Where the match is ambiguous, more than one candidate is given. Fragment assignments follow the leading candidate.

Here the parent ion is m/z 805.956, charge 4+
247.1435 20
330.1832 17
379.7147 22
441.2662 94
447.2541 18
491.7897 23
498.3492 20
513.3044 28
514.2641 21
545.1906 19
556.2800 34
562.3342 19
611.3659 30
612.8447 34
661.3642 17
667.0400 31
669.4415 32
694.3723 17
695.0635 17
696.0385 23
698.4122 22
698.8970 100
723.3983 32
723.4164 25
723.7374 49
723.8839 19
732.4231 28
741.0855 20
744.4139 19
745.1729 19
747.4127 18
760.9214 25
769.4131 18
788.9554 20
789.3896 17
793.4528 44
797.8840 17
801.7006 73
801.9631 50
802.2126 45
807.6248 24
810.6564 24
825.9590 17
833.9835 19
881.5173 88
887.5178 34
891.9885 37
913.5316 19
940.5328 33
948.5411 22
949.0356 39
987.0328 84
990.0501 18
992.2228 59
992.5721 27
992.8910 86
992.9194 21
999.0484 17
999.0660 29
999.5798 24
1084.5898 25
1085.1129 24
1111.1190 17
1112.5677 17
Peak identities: {"b2": 247.14, "b3-H2O": 330.18, "y8++": 441.27, "b4": 447.25, "y9++": 491.79, "y15+++": 562.33, "y11++": 612.84, "y6": 669.44, "y20+++": 723.40, "y20+++ isotope": 723.74, "y14++": 793.45, "prec-NH3++++": 801.70, "y15-H2O++": 833.98, "y8": 881.52, "b16++": 891.99, "b8": 940.53, "b17++": 948.54, "y17-H2O++": 949.04, "b18-H2O++": 990.05, "y27+++": 992.22, "b18++": 999.07, "y20++": 1084.59, "b20-H2O++": 1111.12}
Top hit: VFTVDHKLLPVGQ[+0.9840]TVFITIETPDGIPVKR
P(correct): 80%

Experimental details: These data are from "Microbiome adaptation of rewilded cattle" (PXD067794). Origin (species): Bos taurus. Sample conditions: material: feces; setting: rewilded free-ranging herd, forest and coastal foraging; extract: microbial cell protein, in-gel tryptic digest. Peptides were generated by digestion with trypsin. Instrument: timsTOF Pro.